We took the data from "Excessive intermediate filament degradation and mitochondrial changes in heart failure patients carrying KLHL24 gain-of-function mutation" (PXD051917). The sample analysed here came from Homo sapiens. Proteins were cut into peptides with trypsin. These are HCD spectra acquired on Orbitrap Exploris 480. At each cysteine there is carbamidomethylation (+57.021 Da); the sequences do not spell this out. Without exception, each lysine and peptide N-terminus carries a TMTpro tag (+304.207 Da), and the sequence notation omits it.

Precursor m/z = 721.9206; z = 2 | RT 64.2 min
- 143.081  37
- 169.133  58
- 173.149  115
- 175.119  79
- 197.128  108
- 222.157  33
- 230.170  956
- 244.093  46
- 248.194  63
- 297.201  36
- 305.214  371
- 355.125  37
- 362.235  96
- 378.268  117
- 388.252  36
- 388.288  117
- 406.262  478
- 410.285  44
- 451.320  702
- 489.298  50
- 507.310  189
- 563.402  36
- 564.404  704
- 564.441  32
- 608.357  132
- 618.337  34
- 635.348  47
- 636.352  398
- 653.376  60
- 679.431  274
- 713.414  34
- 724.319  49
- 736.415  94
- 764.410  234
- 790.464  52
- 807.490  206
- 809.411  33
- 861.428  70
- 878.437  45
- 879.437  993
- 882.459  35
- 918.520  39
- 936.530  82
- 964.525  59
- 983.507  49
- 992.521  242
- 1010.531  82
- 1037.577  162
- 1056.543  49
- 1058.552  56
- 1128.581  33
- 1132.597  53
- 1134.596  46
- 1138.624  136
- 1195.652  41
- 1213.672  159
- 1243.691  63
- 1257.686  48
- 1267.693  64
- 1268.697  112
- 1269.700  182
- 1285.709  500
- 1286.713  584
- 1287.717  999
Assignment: TTEQDLK
ID confidence: near certain
Modifications: only the fixed ones
Elemental formula: C50[13C]14H109N11[15N]4O21
Calculated monoisotopic mass: 1441.8274 Da
Precursor mass error: -0.5 ppm
Cleavages seen: 6 of 6
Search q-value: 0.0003
Protein: TAR DNA-binding protein 43 (TARDBP, Q13148)
Protein's organism: Homo sapiens
Observed mass: 1441.827 Da
Order taken from the database: none
Fragment matches:
mz,ion
451.320,y1 +K
564.404,y2 +L
679.431,y3 +D
807.490,y4 +Q
936.530,y5 +E
1037.577,y6 +T
406.262,b1 +T
507.310,b2 +T
636.352,b3 +E
764.410,b4 +Q
879.437,b5 +D
992.521,b6 +L
790.464,y4-NH3
918.520,y5-H2O
489.298,b2-H2O
618.337,b3-H2O
861.428,b5-H2O
378.268,a1
608.357,a3
736.415,a4
964.525,a6
713.414,prec-NH3++
244.093,int. QD
305.214,cleaved tag